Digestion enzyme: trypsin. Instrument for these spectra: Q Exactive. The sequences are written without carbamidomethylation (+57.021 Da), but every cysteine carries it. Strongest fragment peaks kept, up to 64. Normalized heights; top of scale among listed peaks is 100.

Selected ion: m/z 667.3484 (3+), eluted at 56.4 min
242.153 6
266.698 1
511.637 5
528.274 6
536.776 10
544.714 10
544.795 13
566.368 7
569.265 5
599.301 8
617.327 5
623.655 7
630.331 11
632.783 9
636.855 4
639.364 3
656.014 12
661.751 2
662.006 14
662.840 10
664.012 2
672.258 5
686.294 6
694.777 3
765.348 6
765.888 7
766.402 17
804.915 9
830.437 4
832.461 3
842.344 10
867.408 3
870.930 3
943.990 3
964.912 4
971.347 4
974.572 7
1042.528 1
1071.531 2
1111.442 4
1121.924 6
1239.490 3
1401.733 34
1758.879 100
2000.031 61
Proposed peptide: LQDLEEALQQSKEELAR
Probability correct: 99%
Modified residues: none
Calculated mass: 1999.0222 Da
Error: +0.6 ppm
Explained intensity: 54%
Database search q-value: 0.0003
Neutral mass: 1999.023 Da
Fragment annotation: 1758.879 y15, 2000.031 precursor, 1401.733 y12, 544.795 y9++, 599.301 b5, 765.888 y13++, 242.153 b2, 617.327 y5, 636.855 y11++, 943.990 y16++, 870.930 y15-H2O++, 832.461 y7, 1071.531 y9-NH3